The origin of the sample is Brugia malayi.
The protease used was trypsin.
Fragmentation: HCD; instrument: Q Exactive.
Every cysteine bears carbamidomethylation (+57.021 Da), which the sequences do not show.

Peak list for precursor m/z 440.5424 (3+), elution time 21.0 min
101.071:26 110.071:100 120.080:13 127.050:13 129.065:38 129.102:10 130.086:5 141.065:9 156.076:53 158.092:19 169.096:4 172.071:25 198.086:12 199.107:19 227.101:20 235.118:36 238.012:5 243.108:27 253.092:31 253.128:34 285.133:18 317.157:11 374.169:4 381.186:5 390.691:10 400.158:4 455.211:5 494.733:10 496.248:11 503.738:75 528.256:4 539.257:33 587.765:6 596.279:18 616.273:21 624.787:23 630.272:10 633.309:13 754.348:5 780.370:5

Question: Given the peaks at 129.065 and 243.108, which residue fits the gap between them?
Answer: Spacing 114.043 -> asparagine (N), residue mass 114.043.

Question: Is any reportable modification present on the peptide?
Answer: No modification to report.

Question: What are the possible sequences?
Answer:
* AGNAPEFHDKPH (99%)

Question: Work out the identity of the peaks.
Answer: a2 = 101.071 | Imm-H = 110.071 | Imm-F = 120.080 | b2 = 129.065 | y1 = 156.076 | int(AP) = 169.096 | int(GN) = 172.071 | int(PE-CO) = 199.107 | int(PE) = 227.101 | y2-H2O = 235.118 | b3 = 243.108 | int(HD) = 253.092 | y2 = 253.128 | int(FH) = 285.133 | y5(2+) = 317.157 | int(PEF) = 374.169 | int(HDK) = 381.186 | y6(2+) = 390.691 | int(FHD) = 400.158 | y7(2+) = 455.211 | y8-H2O(2+) = 494.733 | y4 = 496.248 | y8(2+) = 503.738 | int(FHDK) = 528.256 | y9(2+) = 539.257 | y10-NH3(2+) = 587.765 | y10(2+) = 596.279 | y11(2+) = 624.787 | y5 = 633.309 | int(PEFHDK) = 754.348 | y6 = 780.370

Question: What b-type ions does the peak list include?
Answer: b2 and b3.

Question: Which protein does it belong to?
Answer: Bm5067, isoform b (Bm5067, A0A1I9G323), residues 116 to 127; it is shared, with other genes numbering 1.

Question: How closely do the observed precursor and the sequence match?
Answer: Compared with the calculated m/z (440.5424), the error amounts to -0.1 ppm.